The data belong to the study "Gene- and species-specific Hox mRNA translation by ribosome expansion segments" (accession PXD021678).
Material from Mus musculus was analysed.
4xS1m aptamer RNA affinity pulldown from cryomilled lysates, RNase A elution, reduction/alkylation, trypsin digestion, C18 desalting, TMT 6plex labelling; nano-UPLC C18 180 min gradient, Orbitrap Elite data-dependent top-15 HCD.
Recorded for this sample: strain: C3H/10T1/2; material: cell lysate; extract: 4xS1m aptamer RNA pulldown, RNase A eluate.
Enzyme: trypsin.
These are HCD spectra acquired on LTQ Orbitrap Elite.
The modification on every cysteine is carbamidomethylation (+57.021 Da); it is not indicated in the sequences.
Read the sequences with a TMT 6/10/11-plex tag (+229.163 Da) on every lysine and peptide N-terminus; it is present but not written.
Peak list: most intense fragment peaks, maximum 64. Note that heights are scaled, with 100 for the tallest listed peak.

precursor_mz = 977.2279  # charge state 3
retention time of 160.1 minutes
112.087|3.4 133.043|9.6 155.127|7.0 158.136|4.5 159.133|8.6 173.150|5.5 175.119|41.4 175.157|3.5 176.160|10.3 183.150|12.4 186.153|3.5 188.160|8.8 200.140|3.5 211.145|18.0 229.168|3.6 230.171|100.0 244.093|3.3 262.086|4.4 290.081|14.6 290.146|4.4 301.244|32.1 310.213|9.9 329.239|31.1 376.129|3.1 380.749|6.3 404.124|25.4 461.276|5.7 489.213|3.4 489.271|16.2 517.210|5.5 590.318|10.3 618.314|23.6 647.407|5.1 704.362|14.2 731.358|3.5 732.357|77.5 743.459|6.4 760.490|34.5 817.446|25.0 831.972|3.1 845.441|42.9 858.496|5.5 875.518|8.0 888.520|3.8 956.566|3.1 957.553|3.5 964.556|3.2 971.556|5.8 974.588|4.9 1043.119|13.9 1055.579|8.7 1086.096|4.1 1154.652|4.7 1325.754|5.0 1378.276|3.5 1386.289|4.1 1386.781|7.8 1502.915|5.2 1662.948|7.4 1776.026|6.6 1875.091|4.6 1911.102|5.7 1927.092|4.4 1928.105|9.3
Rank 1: VCENIPIVLCGNKVDIKDR
Estimated probability: 99%
Modifications: only the fixed ones
Calculated mass: 2928.6498 Da
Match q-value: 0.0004
Measured neutral mass: 2928.662 Da
Residues the ladder does not order: P6-I7, G11-K13
Explained peaks:
112.087|3.4 [Imm-R-NH3] 133.043|9.6 [Imm-C(cam)] 155.127|7.0 [none] 158.136|4.5 [none] 159.133|8.6 [none] 173.150|5.5 [none] 175.119|41.4 [y1] 175.157|3.5 [none] 176.160|10.3 [none] 183.150|12.4 [int. IP-CO] 186.153|3.5 [none] 188.160|8.8 [none] 200.140|3.5 [none] 211.145|18.0 [int. IP] 229.168|3.6 [none] 230.171|100.0 [tag ion] 244.093|3.3 [int. EN] 262.086|4.4 [int. CE-CO] 290.081|14.6 [int. CE] 290.146|4.4 [y2] 301.244|32.1 [a1] 310.213|9.9 [int. PIV] 329.239|31.1 [b1] 376.129|3.1 [none] 380.749|6.3 [y4(2+)] 404.124|25.4 [int. CEN] 461.276|5.7 [a2] 489.213|3.4 [none] 489.271|16.2 [b2] 517.210|5.5 [int. CENI] 590.318|10.3 [a3] 618.314|23.6 [b3] 647.407|5.1 [y3] 704.362|14.2 [a4] 731.358|3.5 [none] 732.357|77.5 [b4] 743.459|6.4 [y4-NH3] 760.490|34.5 [y4] 817.446|25.0 [a5] 831.972|3.1 [y10(2+)] 845.441|42.9 [b5] 858.496|5.5 [y5-NH3] 875.518|8.0 [y5] 888.520|3.8 [y11(2+)] 956.566|3.1 [none] 957.553|3.5 [y6-NH3] 964.556|3.2 [none] 971.556|5.8 [p-NH3(3+)] 974.588|4.9 [y6] 1043.119|13.9 [y14(2+)] 1055.579|8.7 [b7] 1086.096|4.1 [none] 1154.652|4.7 [b8] 1325.754|5.0 [none] 1378.276|3.5 [b18(2+)] 1386.289|4.1 [none] 1386.781|7.8 [none] 1502.915|5.2 [y9] 1662.948|7.4 [y10] 1776.026|6.6 [y11] 1875.091|4.6 [y12] 1911.102|5.7 [none] 1927.092|4.4 [none] 1928.105|9.3 [none]